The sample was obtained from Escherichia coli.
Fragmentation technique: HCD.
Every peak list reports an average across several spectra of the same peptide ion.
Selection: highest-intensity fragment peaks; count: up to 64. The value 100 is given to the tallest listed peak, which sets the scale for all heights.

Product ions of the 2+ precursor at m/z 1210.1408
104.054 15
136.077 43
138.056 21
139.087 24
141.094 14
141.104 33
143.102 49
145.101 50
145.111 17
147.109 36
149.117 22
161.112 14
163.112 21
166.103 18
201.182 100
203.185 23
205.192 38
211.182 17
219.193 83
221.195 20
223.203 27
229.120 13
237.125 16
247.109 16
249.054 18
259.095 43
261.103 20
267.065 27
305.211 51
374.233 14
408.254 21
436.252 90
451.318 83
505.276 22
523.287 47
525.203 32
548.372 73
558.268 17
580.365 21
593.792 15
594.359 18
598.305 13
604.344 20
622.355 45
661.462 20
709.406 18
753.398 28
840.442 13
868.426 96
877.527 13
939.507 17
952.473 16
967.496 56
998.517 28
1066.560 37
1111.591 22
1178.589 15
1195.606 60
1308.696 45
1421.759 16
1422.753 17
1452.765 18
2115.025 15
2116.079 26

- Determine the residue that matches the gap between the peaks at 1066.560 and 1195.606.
  The step is 129.046; glutamate (E) has residue mass 129.043 and matches it.

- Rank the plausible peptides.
  [+304.2054]-MSVMDVVELISAMEEK[+304.2054]
How sure: 0.99

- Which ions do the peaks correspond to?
  - y1+, 451.318
- y2+, 580.365
- y3+, 709.406
- y4+, 840.442
- y6+, 998.517
- y7+, 1111.591
- b1+, 436.252
- b2+, 523.287
- b3+, 622.355
- b4+, 753.398
- b5+, 868.426
- b6+, 967.496
- b7+, 1066.560
- b8+, 1195.606
- b9+, 1308.696
- b10+, 1421.759
- b2-H2O+, 505.276
- b3-H2O+, 604.344
- a1+, 408.254
- a3+, 594.359
- a6+, 939.507
- internal-VE, 229.120
- internal-EE, 259.095
- imm M, 104.054
- cleaved tag, 305.211
- b10+ isotope, 1422.753

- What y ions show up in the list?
  y1, y2, y3, y4, y6 and y7.

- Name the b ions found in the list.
  b1, b2, b3, b4, b5, b6, b7, b8, b9 and b10.